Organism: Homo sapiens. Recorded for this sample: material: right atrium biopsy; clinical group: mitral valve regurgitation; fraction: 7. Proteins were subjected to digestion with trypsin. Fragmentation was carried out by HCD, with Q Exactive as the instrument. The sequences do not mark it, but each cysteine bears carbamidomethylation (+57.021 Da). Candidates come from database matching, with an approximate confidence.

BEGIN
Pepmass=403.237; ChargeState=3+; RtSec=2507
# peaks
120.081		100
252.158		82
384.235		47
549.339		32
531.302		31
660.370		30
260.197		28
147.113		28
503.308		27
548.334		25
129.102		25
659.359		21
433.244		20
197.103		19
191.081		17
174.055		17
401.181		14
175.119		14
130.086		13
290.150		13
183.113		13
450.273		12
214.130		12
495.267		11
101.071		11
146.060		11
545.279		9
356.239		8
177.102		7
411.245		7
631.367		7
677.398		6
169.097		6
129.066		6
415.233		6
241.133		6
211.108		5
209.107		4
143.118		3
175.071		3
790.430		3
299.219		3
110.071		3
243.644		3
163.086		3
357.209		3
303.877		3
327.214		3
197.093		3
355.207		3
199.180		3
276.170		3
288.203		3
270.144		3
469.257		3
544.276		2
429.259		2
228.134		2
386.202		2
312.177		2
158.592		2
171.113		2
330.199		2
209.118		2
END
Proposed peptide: GRLGFQVW[+3.9949]LK - 90%
Mods: oxidation to kynurenine on W8; Elemental formula: C57H90N16O13; Calculated mass: 1206.6873 Da; Share of listed intensity explained: 61%; Cleavages seen: 8 of 9; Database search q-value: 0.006; Protein: Transgelin (TAGLN, Q01995); Position in protein: 48-57; Organism: Homo sapiens; Residues the ladder does not order: G1-R2
Peaks accounted for: y1 (147.113); y2 (260.197); y3 (450.273); y4 (549.339); y5 (677.398); b2 (214.130); b3 (327.214); b4 (384.235); b5 (531.302); b6 (659.359); y1-H2O (129.102); y1-NH3 (130.086); y3-NH3 (433.244); y5-NH3 (660.370); b2-NH3 (197.103); a3 (299.219); a4 (356.239); a5 (503.308); a6 (631.367); internal-LG-CO (143.118); internal-LG (171.113); internal-QV (228.134); internal-VW[+3.9949] (290.150); imm. Q (101.071); imm. F (120.081)